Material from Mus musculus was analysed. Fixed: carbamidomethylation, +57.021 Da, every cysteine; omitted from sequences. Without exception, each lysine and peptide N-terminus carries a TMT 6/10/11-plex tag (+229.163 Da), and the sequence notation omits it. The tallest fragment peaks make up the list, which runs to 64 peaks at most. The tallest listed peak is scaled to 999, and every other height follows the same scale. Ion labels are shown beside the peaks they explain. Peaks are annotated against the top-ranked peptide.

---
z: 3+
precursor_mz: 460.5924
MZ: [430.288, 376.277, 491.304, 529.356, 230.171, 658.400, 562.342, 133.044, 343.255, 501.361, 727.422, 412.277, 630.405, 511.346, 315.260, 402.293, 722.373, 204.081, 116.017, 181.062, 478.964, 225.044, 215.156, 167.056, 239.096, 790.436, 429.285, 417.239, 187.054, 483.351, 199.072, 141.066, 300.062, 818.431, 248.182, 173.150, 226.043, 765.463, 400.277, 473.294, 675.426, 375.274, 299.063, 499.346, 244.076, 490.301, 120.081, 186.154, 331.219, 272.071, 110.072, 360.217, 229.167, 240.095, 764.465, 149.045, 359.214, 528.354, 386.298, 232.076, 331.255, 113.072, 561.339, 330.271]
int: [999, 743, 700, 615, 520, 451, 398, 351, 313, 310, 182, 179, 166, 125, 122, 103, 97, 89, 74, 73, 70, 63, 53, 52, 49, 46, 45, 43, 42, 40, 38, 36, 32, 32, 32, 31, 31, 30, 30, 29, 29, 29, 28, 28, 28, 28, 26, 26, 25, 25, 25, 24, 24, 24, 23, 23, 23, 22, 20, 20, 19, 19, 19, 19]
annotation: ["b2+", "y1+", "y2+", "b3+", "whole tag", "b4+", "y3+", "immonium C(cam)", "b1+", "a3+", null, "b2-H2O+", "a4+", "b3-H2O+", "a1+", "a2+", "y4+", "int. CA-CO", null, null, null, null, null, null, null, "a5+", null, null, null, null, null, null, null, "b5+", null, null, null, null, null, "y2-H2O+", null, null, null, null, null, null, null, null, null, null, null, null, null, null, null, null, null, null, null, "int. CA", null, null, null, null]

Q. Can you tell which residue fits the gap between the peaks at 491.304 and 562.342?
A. The distance between the peaks is 71.038, which fits the residue mass of alanine (A), 71.037.

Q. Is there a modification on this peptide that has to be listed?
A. Yes (deamidation on N7).

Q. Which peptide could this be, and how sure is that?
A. LSVECAN[Deamidated]K - very strong, 99%

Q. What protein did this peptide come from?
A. Synaptophysin (Syp, Q62277), residues 53 to 60.

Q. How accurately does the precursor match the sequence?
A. Error +1.6 ppm vs. calculated m/z 460.5917.

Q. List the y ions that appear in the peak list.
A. y1, y2, y3 and y4.